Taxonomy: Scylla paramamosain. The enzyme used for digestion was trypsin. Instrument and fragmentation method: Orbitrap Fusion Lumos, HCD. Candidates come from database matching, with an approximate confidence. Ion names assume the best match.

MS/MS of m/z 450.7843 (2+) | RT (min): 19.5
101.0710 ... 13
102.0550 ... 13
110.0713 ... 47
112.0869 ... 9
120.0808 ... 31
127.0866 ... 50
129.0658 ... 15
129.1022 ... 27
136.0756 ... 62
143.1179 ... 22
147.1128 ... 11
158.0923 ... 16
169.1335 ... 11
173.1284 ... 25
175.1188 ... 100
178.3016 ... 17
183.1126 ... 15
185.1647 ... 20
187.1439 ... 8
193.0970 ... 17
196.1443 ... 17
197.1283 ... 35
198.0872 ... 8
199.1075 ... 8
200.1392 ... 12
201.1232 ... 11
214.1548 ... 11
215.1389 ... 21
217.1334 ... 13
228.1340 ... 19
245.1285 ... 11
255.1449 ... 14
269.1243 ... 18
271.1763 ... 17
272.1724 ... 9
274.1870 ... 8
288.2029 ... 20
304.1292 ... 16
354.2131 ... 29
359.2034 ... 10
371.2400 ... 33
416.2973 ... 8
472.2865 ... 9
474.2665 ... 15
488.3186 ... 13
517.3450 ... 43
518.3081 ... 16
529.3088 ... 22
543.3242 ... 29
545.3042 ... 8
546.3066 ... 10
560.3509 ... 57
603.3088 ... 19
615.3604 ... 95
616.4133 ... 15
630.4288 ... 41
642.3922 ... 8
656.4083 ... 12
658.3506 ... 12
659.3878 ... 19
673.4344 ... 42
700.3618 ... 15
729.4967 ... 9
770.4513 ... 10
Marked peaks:
  175.1188 y1
  560.3509 y4
  673.4344 y5
  543.3242 y4-NH3
  288.2029 y2
  228.1340 b3
  271.1763 y2-NH3
  158.0923 y1-NH3
  129.0658 b2
  101.0710 a2
  200.1392 a3
  656.4083 y5-NH3
  112.0869 immonium R-NH3
Candidate: GAVITK(carb)IR
Match probability: 0.75
Measured neutral mass: 899.554 Da